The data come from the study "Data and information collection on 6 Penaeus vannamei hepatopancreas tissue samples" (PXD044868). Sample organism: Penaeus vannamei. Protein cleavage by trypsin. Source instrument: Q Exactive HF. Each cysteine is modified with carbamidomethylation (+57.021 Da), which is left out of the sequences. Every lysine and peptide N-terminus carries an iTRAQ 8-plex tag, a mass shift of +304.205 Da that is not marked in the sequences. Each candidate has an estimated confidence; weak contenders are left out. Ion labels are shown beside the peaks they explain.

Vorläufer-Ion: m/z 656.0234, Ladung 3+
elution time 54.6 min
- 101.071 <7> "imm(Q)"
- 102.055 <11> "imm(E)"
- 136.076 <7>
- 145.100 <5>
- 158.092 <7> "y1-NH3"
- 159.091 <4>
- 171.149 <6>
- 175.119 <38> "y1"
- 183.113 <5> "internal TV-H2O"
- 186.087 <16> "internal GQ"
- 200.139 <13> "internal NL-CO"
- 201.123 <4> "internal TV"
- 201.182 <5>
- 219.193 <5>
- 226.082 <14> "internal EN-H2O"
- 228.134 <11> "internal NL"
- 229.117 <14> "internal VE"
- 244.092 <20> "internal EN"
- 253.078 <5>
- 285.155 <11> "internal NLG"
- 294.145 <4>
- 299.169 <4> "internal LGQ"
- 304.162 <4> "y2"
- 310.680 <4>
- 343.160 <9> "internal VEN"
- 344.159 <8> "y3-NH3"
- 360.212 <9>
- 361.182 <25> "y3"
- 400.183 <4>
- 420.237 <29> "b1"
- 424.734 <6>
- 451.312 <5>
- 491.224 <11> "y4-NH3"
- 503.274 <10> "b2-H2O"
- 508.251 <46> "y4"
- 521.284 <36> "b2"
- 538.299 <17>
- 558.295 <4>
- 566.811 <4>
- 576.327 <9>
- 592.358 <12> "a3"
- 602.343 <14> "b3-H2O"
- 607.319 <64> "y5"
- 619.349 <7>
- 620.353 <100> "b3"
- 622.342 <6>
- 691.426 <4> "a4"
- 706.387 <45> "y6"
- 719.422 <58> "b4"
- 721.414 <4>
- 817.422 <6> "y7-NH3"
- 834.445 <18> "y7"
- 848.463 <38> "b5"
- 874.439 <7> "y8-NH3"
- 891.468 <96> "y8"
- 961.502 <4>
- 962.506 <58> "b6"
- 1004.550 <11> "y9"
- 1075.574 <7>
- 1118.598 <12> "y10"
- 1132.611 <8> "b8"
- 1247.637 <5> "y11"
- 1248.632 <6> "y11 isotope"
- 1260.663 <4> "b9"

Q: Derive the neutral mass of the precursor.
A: 1965.048 Da, from (m/z − 1.00728) × 3.

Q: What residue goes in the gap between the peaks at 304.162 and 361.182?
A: Spacing 57.020 -> glycine (G), residue mass 57.021.

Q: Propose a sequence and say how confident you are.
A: DTVVENLGQVVFGER
Posterior probability: 0.99
Alternative assignments: none

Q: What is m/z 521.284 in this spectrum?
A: At m/z 521.284 the ion is b2, which denotes the first 2 residues (DT), charge 1+.

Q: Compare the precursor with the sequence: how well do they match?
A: The theoretical value, m/z 656.0231, yields a relative error of +0.5 ppm.

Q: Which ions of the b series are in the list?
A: b1, b2, b3, b4, b5, b6, b8 and b9.